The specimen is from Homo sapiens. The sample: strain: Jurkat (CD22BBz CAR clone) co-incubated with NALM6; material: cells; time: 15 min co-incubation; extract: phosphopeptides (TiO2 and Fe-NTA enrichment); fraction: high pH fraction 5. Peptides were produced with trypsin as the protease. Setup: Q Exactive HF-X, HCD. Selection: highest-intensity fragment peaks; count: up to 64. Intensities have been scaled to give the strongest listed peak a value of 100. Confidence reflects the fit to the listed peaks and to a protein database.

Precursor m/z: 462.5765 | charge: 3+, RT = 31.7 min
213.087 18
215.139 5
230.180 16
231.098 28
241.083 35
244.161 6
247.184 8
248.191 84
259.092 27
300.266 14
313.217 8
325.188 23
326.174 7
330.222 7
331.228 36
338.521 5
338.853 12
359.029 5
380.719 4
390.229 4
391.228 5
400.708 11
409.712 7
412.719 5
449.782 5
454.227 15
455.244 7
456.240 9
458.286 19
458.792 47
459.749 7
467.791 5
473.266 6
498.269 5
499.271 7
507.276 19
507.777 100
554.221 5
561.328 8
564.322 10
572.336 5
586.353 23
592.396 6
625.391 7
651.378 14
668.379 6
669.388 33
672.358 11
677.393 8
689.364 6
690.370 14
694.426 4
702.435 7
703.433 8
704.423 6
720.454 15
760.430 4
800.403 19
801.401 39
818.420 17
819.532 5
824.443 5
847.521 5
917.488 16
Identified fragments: 248.191 = y2+; 561.328 = y4+; 690.370 = y5+; 818.420 = y6+; 409.712 = y6++; 917.488 = y7+; 507.777 = y8++; 338.853 = y8+++; 564.322 = y9++; 259.092 = b2+; 230.180 = y2-H2O+; 331.228 = y3-H3PO4+; 592.396 = y5-H3PO4+; 672.358 = y5-H2O+; 720.454 = y6-H3PO4+; 800.403 = y6-H2O+; 801.401 = y6-NH3+; 400.708 = y6-H2O++; 819.532 = y7-H3PO4+; 458.792 = y8-H3PO4++; 499.271 = y8-NH3++; 241.083 = b2-H2O+; 231.098 = a2+; 325.188 = PVQ internal; 390.229 = QEK[+4.0251] internal; 454.227 = PVQE internal; 586.353 = PVQEK[+4.0251] internal
ID: EEIPVQEK[+4.0251]T[+79.9663]PK[+4.0251] [99%]
Mods: a SILAC label on K8, phosphorylation on T9 and a SILAC label on K11 | Monoisotopic mass: 1384.7091 Da | Mass error: -1.0 ppm | Source protein: RAD51-associated protein 1 (RAD51AP1, Q96B01) | Protein positions: 58-68 | Protein's organism: Homo sapiens | Precursor neutral mass: 1384.708 Da | Residues the ladder does not order: K8-T9, P10-K11